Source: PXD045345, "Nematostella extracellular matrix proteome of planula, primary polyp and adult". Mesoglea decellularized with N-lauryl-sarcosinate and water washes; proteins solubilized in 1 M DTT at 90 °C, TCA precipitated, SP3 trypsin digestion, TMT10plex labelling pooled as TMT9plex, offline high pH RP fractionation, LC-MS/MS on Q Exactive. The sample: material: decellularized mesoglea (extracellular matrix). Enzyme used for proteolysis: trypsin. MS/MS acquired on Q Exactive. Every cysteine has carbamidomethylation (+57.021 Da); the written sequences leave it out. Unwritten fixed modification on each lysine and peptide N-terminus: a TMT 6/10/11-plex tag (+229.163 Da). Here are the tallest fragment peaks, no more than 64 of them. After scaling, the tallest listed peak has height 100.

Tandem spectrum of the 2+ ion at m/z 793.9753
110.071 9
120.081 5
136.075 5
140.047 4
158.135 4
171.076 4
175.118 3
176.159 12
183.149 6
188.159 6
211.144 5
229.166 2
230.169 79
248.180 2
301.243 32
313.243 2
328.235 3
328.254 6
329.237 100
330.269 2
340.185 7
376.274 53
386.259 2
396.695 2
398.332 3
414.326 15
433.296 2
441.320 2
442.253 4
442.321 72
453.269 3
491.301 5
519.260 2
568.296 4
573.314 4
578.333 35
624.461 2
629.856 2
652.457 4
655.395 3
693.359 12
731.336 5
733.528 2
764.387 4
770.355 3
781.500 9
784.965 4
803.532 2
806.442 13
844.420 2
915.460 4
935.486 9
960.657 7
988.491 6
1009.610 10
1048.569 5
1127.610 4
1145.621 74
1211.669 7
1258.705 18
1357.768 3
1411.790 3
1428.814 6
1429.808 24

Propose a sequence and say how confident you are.
VIPLELDSDK - high, 99%

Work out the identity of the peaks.
b1 = 329.237, tag ion = 230.169, y8 = 1145.621, b2 = 442.321, y1 = 376.274, y3 = 578.333, a1 = 301.243, y9 = 1258.705, a2 = 414.326, y5 = 806.442, y4 = 693.359, b7 = 1009.610, y6 = 935.486, b5 = 781.500, int(PLE) = 340.185, b9 = 1211.669, int(IP-28) = 183.149, y2 = 491.301, y7 = 1048.569, int(IP) = 211.144, y8^2 = 573.314, b4 = 652.457, y8-18 = 1127.610, parent-18^2 = 784.965, int(PLELD) = 568.296, int(IPLE) = 453.269, a4 = 624.461, y9^2 = 629.856